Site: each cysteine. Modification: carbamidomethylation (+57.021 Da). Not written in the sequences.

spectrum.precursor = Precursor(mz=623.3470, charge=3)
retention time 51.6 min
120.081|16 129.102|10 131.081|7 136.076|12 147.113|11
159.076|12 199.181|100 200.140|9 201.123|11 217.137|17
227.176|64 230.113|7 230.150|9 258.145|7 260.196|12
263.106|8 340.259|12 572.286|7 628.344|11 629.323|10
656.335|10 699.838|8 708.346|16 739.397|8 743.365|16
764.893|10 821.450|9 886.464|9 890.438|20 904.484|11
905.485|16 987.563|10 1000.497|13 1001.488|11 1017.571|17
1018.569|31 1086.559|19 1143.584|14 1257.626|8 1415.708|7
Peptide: LIIISANGPVFSSGHDLK [99%]
Calculated mass: 1867.0203 Da | Precursor mass error: -0.6 ppm | Matched intensity: 65% | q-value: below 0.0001 | Precursor neutral mass: 1867.019 Da
Ions assigned:
199.181 → a2
227.176 → b2
890.438 → y8
1086.559 → y10
708.346 → y14^2+
120.081 → imm. F
743.365 → y7
1143.584 → y11
340.259 → b3
159.076 → internal SA
260.196 → y2
201.123 → internal IS
147.113 → y1
129.102 → y1-H2O
764.893 → y15^2+
629.323 → y12^2+
656.335 → y6
699.838 → y14-NH3^2+
1257.626 → y12
572.286 → y11^2+
1415.708 → y14
131.081 → internal SA-CO

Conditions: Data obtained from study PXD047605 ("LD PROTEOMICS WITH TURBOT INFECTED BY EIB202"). In terms of species, the sample is from Scophthalmus maximus. Conditions of this sample: material: liver lipid droplets; time: 48 hours post-injection; treatment: PBS injection (control). Digestion protease: trypsin. The mass spectrometer used was Q Exactive HF, with HCD as the fragmentation method.